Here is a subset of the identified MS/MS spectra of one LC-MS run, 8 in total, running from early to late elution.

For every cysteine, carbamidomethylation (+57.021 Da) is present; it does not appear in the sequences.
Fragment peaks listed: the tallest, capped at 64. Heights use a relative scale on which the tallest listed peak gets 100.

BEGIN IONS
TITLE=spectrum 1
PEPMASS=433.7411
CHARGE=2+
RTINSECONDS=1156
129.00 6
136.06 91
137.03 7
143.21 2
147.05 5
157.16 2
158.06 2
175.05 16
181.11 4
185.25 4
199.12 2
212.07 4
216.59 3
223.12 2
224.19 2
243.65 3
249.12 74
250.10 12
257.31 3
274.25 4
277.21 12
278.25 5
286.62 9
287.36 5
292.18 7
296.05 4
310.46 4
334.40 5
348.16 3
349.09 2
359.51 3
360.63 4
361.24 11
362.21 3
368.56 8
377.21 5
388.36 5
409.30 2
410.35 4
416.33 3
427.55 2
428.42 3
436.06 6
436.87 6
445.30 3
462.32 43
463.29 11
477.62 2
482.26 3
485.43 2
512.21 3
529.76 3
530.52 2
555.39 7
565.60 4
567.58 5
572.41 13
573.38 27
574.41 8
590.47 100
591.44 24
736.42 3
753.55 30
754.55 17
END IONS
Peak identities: 175.05 (y1 +R), 274.25 (y2 +V), 361.24 (y3 +S), 462.32 (y4 +T), 590.47 (y5 +Q), 753.55 (y6 +Y), 277.21 (b2 +IY), 157.16 (y1-H2O), 445.30 (y4-NH3), 572.41 (y5-H2O), 573.38 (y5-NH3), 286.62 (y5-H2O++), 736.42 (y6-NH3), 388.36 (b3-NH3), 249.12 (a2), 136.06 (Y immonium), 362.21 (y3 iso1), 463.29 (y4 iso1), 574.41 (y5-NH3 iso1), 591.44 (y5 iso1), 754.55 (y6 iso1)
ID: IYQTSVR, 0.99
Modifications: none | Source protein: Membrane protein insertase YidC (yidC, A9W590) | Residues: 314-320

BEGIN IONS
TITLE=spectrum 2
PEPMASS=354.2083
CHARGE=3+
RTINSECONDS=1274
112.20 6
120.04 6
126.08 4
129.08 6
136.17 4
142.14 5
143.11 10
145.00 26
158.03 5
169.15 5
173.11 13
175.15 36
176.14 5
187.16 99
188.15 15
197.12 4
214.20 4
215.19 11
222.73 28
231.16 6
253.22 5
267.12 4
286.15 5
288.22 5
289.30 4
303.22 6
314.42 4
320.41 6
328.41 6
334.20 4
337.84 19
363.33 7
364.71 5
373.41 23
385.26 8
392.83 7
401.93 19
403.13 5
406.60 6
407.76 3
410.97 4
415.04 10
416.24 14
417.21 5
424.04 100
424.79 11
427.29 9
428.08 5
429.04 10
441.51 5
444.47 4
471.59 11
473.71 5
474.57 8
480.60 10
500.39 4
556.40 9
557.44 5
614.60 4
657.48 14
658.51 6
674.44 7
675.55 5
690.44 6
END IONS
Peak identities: 175.15 (y1 +R), 222.73 (y3++ +IR), 674.44 (y5 +TE), 337.84 (y5++), 373.41 (y6++ +A), 424.04 (y7++ +T), 480.60 (y8++ +L), 215.19 (b2 +TL), 427.29 (y3-NH3), 556.40 (y4-NH3), 187.16 (a2), 288.22 (a3)
ID: TLTATEIRR, 0.99
Modifications: none | Source protein: MucR family transcriptional regulator (KEC54_00640, A0AAX3WF34) | Residues: 60-68

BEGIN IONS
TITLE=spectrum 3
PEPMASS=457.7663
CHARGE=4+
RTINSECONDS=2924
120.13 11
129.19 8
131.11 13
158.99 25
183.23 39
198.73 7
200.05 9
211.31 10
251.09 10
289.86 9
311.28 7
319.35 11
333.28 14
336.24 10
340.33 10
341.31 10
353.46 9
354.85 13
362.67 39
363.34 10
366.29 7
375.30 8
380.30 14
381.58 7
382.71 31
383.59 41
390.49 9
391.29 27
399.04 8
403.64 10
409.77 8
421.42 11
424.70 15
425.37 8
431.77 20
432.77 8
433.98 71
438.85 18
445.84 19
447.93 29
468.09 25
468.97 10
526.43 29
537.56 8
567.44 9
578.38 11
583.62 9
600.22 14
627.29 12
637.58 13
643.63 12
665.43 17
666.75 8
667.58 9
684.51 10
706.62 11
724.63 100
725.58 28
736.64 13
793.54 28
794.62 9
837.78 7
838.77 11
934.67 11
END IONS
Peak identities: 526.43 (y4), 724.63 (y6 +PT), 362.67 (y6++), 837.78 (y7 +L), 934.67 (y8 +P), 468.09 (y8++), 158.99 (b2 +TG), 684.51 (b7), 391.29 (b8++ +P), 447.93 (b9++ +I), 129.19 (y1-H2O), 340.33 (b4-H2O), 131.11 (a2), 627.29 (y5 or b6), 725.58 (y6 iso1)
ID: TGAQIRGPIPLPTHIEK, 0.99
Modifications: none | Source protein: Small ribosomal subunit protein uS10 (rpsJ, A9W4Q0) | Residues: 32-48

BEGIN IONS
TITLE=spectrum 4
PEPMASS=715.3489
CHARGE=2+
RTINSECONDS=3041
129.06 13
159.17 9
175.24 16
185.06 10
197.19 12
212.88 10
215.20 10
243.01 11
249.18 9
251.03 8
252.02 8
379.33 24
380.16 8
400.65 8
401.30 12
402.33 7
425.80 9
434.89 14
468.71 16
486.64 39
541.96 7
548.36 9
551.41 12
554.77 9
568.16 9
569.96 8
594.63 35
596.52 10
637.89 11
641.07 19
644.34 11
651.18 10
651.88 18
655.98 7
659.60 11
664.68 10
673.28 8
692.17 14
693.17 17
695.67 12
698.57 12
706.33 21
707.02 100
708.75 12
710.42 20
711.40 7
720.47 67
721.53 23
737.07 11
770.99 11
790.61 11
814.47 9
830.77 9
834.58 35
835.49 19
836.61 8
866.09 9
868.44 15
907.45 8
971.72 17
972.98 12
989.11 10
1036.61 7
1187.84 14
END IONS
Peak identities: 175.24 (y1 +R), 379.33 (y3 +GF), 720.47 (y6 +PML), 834.58 (y7 +N), 971.72 (y8 +H), 486.64 (y8++), 594.63 (y10++ +SE), 651.18 (y11++ +L), 596.52 (b5), 710.42 (b6 +N), 541.96 (y9-H2O++), 215.20 (a2), 706.33 (parent-H2O++), 380.16 (y3 iso1), 711.40 (b6 iso1), 721.53 (y6 iso1), 835.49 (y7 iso1)
ID: ELSEHNPMLGFR, 0.99
Modifications: none

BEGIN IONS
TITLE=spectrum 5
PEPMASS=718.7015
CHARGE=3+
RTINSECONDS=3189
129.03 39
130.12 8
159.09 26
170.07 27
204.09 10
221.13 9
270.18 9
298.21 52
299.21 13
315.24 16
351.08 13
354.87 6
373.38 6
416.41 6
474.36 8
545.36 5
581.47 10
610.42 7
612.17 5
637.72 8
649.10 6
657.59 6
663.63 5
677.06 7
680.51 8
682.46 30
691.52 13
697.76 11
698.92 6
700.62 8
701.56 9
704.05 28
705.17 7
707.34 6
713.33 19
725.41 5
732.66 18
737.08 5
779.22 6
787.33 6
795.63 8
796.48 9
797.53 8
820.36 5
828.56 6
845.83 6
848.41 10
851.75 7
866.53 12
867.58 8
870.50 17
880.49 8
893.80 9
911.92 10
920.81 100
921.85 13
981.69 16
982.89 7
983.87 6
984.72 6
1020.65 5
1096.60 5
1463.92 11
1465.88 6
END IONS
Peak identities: 204.09 (y2 +GK), 351.08 (y3 +F), 581.47 (y5 +ET), 682.46 (y6 +T), 795.63 (y7 +L), 866.53 (y8 +A), 981.69 (y9 +D), 1463.92 (y13), 732.66 (y13++), 796.48 (y14++ +K), 920.81 (y16++ +TF), 315.24 (b2 +WK), 416.41 (b3 +T), 691.52 (b5 +FK), 680.51 (b11++), 737.08 (b12++ +L), 129.03 (y1-H2O), 848.41 (y8-H2O), 610.42 (y11-H2O++), 298.21 (b2-NH3), 545.36 (b4-H2O), 893.80 (b15-H2O++), 159.09 (W immonium), 867.58 (y8 iso1)
ID: WKTFKPEQQDALTETFGK, 0.99
Modifications: none

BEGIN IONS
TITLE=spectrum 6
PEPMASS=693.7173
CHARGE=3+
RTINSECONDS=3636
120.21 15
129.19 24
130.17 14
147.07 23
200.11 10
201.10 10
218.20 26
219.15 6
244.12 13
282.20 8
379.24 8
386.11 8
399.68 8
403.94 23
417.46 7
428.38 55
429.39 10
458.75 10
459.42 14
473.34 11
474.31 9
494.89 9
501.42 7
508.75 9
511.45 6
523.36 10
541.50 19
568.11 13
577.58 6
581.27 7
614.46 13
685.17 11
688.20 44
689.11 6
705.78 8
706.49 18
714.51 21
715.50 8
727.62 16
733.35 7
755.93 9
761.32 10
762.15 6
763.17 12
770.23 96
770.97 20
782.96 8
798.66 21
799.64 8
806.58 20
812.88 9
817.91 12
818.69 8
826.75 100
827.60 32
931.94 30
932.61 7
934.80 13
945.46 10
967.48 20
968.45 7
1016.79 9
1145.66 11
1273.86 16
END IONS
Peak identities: 147.07 (y1 +K), 218.20 (y2 +A), 428.38 (y4 +PI), 541.50 (y5 +I), 806.58 (y7 +HQ), 403.94 (y7++), 934.80 (y8 +Q), 568.11 (y10++ +AE), 379.24 (y10+++), 733.35 (y13++ +IAF), 244.12 (b2 +SR), 501.42 (b4 +EQ), 614.46 (b5 +L), 727.62 (b6 +I), 798.66 (b7 +A), 945.46 (b8 +F), 1016.79 (b9 +A), 508.75 (b9++), 1145.66 (b10 +E), 1273.86 (b11 +Q), 770.23 (b13++ +HQ), 826.75 (b14++ +I), 931.94 (b16++ +PI), 967.48 (b17++ +A), 129.19 (y1-H2O), 473.34 (b8++ or a4), 688.20 (parent-H2O+++), 120.21 (F immonium), 429.39 (y4 iso1), 799.64 (b7 iso1)
ID: SREQLIAFAEQHQIPIAK, 0.99
Modifications: none | Source protein: Argininosuccinate synthase (argG, A0A1S1P3R3) | Residues: 161-178

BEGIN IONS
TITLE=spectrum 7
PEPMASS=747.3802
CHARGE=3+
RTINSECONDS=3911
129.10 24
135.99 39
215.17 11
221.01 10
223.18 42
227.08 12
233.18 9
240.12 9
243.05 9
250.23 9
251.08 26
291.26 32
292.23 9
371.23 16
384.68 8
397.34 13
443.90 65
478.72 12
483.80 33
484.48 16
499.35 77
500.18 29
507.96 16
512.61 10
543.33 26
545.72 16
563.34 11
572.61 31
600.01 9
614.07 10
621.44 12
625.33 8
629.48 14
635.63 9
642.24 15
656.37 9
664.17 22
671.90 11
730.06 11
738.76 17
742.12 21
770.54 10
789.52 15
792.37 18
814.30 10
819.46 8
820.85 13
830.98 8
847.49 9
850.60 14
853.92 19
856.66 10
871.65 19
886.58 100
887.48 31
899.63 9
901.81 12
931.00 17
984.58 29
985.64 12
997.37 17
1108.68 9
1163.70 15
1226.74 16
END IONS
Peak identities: 291.26 (y3 +GSK), 543.33 (y5 +HD), 789.52 (y7 +FV), 886.58 (y8 +P), 443.90 (y8++), 507.96 (y9++ +Q), 572.61 (y10++ +E), 251.08 (b2 +SY), 770.54 (b6), 871.65 (b7 +T), 984.58 (b8 +L), 1226.74 (b10 +LE), 614.07 (b10++), 625.33 (y6-NH3), 233.18 (b2-H2O), 223.18 (a2), 135.99 (Y immonium), 887.48 (y8 iso1), 985.64 (b8 iso1)
ID: SYYKEVTLLEQPFVHDGSK, 0.99
Modifications: none | Source protein: Elongation factor Ts (tsf, A9W4G4) | Residues: 240-258

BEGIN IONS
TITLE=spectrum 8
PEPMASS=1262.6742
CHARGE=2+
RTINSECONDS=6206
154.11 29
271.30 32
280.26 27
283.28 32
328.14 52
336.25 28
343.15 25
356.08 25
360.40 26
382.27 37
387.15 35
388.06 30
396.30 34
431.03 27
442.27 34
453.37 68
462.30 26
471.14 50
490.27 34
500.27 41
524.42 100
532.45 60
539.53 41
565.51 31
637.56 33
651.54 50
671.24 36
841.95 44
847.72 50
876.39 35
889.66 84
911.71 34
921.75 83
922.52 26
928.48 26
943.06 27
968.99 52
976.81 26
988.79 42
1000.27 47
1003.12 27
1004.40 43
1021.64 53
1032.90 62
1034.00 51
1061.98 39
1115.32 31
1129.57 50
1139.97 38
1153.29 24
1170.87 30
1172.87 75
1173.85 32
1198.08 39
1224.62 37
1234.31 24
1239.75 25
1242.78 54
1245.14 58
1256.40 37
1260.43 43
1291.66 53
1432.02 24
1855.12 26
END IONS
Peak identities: 453.37 (y3 +YDR), 524.42 (y4 +A), 637.56 (y5 +L), 847.72 (y7 +PL), 976.81 (y8 +E), 1172.87 (y10 +PV), 1855.12 (y18), 928.48 (y18++), 271.30 (b3 +AQA), 911.71 (b10), 1139.97 (b12 +DL), 382.27 (b4-NH3), 539.53 (b6-H2O), 1432.02 (b16-H2O), 1173.85 (y10 iso1)
ID: AQAQASLAGLDLAAAPVEPLLAYDR, 0.90
Modifications: none

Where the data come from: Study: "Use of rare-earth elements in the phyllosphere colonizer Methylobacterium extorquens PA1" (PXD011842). Origin (species): Methylorubrum extorquens PA1. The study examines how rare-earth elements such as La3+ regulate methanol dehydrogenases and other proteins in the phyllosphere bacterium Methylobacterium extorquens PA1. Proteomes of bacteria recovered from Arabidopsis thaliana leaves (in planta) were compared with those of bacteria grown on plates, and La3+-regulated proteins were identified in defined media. The sample: strain: PA1; material: bacterial cells. The protein sample was treated with trypsin for digestion. Acquired on Orbitrap Fusion with HCD. Low-resolution MS/MS; allow 0.5 m/z on fragment masses.